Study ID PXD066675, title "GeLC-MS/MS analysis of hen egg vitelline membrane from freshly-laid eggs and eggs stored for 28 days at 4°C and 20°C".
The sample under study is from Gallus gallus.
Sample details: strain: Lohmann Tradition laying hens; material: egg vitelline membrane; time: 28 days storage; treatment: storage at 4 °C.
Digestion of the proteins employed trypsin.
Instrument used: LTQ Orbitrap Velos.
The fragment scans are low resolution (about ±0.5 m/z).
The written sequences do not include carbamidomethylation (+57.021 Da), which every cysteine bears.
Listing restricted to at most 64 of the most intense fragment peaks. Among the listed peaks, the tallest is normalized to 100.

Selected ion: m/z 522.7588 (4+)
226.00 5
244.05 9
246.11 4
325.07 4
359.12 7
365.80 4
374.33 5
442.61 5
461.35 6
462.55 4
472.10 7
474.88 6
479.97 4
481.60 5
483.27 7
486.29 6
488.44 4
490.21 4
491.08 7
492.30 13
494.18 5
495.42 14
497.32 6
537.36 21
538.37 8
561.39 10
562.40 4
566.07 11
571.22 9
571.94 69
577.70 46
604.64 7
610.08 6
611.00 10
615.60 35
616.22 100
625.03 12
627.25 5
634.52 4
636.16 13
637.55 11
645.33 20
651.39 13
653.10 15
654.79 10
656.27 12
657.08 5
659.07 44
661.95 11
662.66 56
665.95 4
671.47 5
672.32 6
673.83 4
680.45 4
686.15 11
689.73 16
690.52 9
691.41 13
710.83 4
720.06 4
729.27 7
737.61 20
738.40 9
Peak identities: 246.11 y2 | 374.33 y3 | 537.36 y4 | 651.39 y5 | 737.61 y12 2+ | 492.30 y12 3+ | 577.70 y14 3+ | 659.07 y16 3+ | 244.05 b2 | 359.12 b3 | 672.32 b6 | 662.66 b11 2+ | 538.37 y4 M+1
Interpretation: NEDQKGELHICLNYQVK
Est. probability: 98%
Other possibilities: n/a
PTMs: only the fixed ones | Molecular formula: C89H142N26O30S | Precursor error: -2.1 ppm | Bonds covered: 10 of 16 | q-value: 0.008 | Neutral mass: 2087.006 Da | Order taken from the database: Q4-K5, E7-C11, V16-K17